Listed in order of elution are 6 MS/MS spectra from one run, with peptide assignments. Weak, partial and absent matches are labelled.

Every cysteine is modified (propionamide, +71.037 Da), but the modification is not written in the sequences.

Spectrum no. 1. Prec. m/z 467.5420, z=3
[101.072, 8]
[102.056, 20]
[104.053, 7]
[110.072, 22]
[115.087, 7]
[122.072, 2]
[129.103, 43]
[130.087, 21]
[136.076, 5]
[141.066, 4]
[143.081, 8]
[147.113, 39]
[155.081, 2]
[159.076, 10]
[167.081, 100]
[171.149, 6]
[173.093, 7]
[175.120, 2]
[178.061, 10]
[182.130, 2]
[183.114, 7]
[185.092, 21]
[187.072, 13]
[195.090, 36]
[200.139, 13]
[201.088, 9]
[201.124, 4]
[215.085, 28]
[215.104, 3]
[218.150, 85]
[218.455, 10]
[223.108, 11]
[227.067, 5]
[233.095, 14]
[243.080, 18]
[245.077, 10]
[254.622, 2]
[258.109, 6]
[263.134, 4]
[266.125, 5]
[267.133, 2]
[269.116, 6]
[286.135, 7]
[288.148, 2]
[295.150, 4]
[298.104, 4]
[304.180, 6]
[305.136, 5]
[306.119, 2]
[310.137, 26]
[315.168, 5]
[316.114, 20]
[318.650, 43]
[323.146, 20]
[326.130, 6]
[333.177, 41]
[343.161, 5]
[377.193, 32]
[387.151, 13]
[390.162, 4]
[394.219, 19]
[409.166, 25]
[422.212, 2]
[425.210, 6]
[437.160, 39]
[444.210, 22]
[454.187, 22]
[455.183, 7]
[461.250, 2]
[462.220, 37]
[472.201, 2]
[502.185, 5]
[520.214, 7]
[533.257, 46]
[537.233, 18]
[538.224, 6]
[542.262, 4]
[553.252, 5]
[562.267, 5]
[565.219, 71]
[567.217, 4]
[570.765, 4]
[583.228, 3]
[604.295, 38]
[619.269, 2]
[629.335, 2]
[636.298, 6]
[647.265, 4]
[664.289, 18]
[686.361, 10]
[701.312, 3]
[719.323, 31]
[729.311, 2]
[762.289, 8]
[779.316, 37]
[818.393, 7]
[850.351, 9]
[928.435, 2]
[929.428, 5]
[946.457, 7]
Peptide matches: {"EMGHQVDAAEDAK": 0.99}
Annotation:
101.072,immonium Q
102.056,a1
104.053,immonium M
110.072,immonium H
115.087,AA-CO internal
129.103,y1-H2O
130.087,y1-NH3
143.081,AA internal
147.113,y1
159.076,DA-CO internal
173.093,AE-CO internal
187.072,DA internal
195.090,GH internal
200.139,y2-H2O
201.088,AE internal
201.124,y2-NH3
215.104,VD internal
218.150,y2
227.067,ED-H2O internal
233.095,a2
243.080,b2-H2O
245.077,ED internal
258.109,DAA internal
266.125,HQ internal
267.133,y5²⁺
298.104,AED-H2O internal
315.168,y3-H2O
316.114,AED internal
323.146,GHQ internal
326.130,MGH internal
333.177,y3
343.161,QVD internal
387.151,DAAE internal
390.162,b7-H2O²⁺
422.212,GHQV internal
437.160,b4-H2O
444.210,y4-H2O
454.187,MGHQ internal
462.220,y4
533.257,y5
542.262,y10²⁺
565.219,b5-H2O
570.765,y11²⁺
583.228,b5
604.295,y6
664.289,b6-H2O
701.312,y7-H2O
719.323,y7
779.316,b7-H2O
818.393,y8
850.351,b8-H2O
928.435,y9-H2O
929.428,y9-NH3
946.457,y9

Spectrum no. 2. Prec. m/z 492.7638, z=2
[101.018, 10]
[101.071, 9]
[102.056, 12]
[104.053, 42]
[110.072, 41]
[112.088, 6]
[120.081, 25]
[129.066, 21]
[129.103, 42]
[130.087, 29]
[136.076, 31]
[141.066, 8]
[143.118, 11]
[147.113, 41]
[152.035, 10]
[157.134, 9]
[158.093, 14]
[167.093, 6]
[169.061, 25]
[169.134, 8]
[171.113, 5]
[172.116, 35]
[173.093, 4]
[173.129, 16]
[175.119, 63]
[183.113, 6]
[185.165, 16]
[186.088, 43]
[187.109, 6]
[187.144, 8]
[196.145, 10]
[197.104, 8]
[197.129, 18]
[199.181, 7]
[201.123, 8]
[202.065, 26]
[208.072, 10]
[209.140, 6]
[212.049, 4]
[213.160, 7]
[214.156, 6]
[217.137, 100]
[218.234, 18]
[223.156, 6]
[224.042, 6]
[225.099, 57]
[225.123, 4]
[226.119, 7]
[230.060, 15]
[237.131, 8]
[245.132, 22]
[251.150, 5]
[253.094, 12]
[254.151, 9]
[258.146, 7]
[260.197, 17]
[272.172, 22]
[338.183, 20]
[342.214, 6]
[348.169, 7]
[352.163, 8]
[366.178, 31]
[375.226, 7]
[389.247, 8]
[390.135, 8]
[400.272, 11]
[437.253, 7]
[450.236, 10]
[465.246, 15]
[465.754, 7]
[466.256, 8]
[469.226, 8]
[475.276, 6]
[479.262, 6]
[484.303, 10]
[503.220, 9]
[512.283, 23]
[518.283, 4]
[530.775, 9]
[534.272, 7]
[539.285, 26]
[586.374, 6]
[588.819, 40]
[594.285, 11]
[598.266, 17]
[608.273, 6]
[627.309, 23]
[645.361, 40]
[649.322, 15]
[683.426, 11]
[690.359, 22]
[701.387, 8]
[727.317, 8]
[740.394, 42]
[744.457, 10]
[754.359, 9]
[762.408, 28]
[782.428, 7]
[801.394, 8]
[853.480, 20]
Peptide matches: {"MLIDHVEK": 0.99}
Annotation:
102.056,immonium E
104.053,immonium M
110.072,immonium H
129.103,y1-H2O
130.087,y1-NH3
147.113,y1
217.137,a2
245.132,b2
258.146,y2-H2O
352.163,DHV internal
366.178,IDH internal
375.226,y3
465.246,IDHV internal
479.262,LIDH internal
512.283,y4
627.309,y5
740.394,y6
853.480,y7

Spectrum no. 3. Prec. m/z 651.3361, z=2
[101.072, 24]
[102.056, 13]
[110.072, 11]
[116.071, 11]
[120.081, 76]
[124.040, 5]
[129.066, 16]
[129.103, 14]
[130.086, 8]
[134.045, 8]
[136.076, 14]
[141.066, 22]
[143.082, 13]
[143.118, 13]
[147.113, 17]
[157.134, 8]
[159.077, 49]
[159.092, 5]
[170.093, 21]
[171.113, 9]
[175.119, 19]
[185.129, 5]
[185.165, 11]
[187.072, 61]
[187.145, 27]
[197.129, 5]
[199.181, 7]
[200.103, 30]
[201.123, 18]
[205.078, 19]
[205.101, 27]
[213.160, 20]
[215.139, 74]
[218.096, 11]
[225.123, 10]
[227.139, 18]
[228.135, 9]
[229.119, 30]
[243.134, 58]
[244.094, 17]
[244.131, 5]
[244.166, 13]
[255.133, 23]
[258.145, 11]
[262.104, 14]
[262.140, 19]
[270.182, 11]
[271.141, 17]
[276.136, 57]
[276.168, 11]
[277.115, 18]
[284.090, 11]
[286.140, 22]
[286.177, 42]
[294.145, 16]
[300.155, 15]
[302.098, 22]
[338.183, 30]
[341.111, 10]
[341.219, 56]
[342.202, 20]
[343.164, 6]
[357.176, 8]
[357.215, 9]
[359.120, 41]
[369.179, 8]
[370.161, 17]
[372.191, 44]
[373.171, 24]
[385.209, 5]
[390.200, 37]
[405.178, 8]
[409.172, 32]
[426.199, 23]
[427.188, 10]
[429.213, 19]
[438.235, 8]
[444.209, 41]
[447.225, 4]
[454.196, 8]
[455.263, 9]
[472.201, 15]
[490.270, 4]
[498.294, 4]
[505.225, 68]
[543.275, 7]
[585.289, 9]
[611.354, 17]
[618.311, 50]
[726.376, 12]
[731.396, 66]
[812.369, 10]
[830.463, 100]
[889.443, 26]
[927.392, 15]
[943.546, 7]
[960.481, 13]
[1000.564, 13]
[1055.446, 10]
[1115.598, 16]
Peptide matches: {"GEDGIVLIDQDK": 0.99}
Annotation:
101.072,immonium Q
102.056,immonium E
129.103,y1-H2O
130.086,y1-NH3
147.113,y1
159.077,a2
187.072,b2
244.131,y2-H2O
262.140,y2
270.182,GIV internal
284.090,b3-H2O
286.140,DGI internal
302.098,b3
341.111,b4-H2O
342.202,LID internal
357.176,IDQ internal
359.120,b4
372.191,y3-H2O
373.171,y3-NH3
385.209,DGIV internal
390.200,y3
444.209,a5
454.196,b5-H2O
472.201,b5
505.225,y4
618.311,y5
731.396,y6
830.463,y7
943.546,y8
1000.564,y9
1115.598,y10

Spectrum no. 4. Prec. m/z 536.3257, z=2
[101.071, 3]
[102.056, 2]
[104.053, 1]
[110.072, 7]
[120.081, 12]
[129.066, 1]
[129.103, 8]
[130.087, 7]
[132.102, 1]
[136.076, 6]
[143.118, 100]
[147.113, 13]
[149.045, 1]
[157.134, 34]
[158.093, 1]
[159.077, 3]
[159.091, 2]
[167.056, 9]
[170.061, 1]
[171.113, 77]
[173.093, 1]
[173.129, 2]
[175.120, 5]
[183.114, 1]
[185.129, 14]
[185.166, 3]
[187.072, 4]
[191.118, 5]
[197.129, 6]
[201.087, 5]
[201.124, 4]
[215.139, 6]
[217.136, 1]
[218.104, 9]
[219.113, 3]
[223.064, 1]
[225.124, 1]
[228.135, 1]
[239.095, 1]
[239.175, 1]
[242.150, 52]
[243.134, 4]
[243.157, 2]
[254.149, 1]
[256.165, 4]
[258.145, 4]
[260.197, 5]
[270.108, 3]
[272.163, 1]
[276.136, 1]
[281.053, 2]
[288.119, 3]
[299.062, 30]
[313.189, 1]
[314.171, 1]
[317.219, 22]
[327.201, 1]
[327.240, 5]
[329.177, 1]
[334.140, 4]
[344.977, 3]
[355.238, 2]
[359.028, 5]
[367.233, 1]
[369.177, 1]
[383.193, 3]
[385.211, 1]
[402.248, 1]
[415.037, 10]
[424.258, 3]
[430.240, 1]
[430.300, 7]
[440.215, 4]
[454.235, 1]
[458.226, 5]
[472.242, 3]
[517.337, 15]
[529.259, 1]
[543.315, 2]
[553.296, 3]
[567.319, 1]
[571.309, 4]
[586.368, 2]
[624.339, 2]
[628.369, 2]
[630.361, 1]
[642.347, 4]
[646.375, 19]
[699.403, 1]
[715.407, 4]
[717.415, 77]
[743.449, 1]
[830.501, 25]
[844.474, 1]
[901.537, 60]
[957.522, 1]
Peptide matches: {"AVAIAESIGIK": 0.50, "AVAIAESLGIK": 0.50}
I/L variants: identical fragment masses.
Annotation for the leading candidate:
102.056,immonium E
129.103,y1-H2O
130.087,y1-NH3
143.118,a2
147.113,y1
157.134,AI-CO internal
171.113,b2
173.093,AE-CO internal
173.129,SI-CO internal
183.114,SI-H2O internal
185.129,AI internal
201.087,AE internal
201.124,SI internal
242.150,b3
256.165,AIA internal
258.145,SIG internal
260.197,y2
270.108,AES-H2O internal
288.119,AES internal
314.171,IAE internal
317.219,y3
327.240,a4
355.238,b4
385.211,AIAE internal
430.300,y4
517.337,y5
624.339,b7-H2O
628.369,y6-H2O
642.347,b7
646.375,y6
699.403,y7-H2O
717.415,y7
830.501,y8
901.537,y9

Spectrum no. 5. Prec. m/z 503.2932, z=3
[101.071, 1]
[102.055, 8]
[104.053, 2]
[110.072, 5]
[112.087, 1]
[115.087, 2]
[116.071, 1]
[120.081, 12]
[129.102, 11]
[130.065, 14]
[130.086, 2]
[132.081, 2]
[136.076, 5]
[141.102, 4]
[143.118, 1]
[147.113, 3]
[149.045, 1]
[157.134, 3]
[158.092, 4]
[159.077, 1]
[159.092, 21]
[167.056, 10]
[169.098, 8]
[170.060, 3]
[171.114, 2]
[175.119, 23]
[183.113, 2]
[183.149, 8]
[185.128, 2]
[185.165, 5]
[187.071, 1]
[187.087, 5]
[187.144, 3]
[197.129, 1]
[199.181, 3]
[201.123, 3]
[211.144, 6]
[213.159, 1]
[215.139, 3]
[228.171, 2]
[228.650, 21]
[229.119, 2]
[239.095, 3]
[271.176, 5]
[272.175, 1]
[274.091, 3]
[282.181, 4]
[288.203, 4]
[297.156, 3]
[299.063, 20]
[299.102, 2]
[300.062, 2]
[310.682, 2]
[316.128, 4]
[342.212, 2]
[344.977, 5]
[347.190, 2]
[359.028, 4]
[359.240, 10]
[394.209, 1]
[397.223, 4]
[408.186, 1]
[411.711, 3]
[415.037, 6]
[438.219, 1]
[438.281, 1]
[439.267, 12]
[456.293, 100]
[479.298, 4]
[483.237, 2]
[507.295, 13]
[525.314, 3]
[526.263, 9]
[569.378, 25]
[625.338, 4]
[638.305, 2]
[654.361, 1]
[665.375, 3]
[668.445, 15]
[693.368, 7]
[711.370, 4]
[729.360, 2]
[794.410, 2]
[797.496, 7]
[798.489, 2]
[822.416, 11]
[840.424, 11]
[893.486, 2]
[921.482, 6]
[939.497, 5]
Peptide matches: {"EGKPIWEVLPALR": 0.99}
Annotation:
102.055,a1
112.087,immonium R-NH3
141.102,PA-CO internal
157.134,AL-CO internal
158.092,y1-NH3
159.077,a2
159.092,immonium W
169.098,PA internal
175.119,y1
183.149,PI-CO internal
185.128,AL internal
185.165,VL-CO internal
187.071,b2
201.123,EV-CO internal
211.144,PI internal
213.159,VL internal
228.650,y4²⁺
229.119,EV internal
271.176,y2-NH3
282.181,LPA internal
288.203,y2
297.156,b3-H2O
316.128,WE internal
342.212,y3-NH3
347.190,b6-H2O²⁺
359.240,y3
394.209,b4-H2O
397.223,PIW internal
411.711,b7-H2O²⁺
438.281,y4-H2O
439.267,y4-NH3
456.293,y4
507.295,b5-H2O
526.263,PIWE internal
569.378,y5
625.338,PIWEV internal
668.445,y6
693.368,b6-H2O
797.496,y7
822.416,b7-H2O
840.424,b7
921.482,b8-H2O
939.497,b8

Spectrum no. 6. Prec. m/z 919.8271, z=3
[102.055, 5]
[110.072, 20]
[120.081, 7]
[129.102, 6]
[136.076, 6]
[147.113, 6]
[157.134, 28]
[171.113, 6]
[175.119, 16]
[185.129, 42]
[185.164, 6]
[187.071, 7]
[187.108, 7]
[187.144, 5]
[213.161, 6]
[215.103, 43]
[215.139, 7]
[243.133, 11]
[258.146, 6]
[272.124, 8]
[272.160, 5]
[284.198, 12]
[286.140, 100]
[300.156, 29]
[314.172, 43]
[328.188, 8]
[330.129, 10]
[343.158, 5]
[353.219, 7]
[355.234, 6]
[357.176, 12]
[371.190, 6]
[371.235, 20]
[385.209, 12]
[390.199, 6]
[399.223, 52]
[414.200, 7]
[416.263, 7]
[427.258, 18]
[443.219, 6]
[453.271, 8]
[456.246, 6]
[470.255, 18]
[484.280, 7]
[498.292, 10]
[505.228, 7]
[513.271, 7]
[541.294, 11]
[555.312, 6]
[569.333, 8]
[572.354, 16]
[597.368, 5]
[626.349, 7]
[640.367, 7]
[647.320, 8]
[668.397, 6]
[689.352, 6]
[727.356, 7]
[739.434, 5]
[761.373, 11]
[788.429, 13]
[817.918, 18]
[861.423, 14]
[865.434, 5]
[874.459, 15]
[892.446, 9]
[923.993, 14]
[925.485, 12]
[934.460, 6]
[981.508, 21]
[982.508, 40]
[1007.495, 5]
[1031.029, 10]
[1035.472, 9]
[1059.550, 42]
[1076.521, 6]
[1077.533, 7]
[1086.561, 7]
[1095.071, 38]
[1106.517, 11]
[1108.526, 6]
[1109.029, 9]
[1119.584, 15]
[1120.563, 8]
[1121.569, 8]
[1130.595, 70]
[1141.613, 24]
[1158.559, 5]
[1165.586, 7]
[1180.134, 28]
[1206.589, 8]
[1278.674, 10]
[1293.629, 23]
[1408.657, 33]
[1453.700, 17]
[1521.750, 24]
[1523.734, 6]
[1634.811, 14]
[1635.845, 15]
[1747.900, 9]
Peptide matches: {"VDALVAAGVDVLLIDSSHGHSEGVLQR": 0.99}
Annotation:
102.055,immonium E
110.072,immonium H
171.113,VA internal
175.119,y1
185.164,LV-CO internal
187.071,DA internal
187.108,a2
213.161,LV internal
215.103,b2
258.146,a3
272.124,GVD internal
284.198,ALV internal
286.140,b3
300.156,DAL internal
328.188,DVL internal
355.234,ALVA internal
371.190,GVDV internal
399.223,b4
416.263,y3
498.292,b5
569.333,b6
572.354,y5
640.367,b7
647.320,y12²⁺
761.373,y14²⁺
788.429,y7
817.918,y15²⁺
874.459,y16²⁺
923.993,y17²⁺
925.485,y8
981.508,y18²⁺
982.508,y9
1031.029,y19²⁺
1059.550,y20²⁺
1086.561,y21-NH3²⁺
1095.071,y21²⁺
1130.595,y22²⁺
1180.134,y23²⁺
1206.589,y11
1293.629,y12
1408.657,y13
1521.750,y14
1634.811,y15
1747.900,y16
Probably co-isolated: AIELLGTM(ox)QGGYNIHPLIEALDNEK, 3+, precursor 919.14. Ions: y1 147.113, b2 185.129, b3 314.172, y3 390.199, b4 427.258, y4 505.228, y6 689.352, y10 1141.613, y11 1278.674

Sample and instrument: The protease here was trypsin. Spectra from Q Exactive.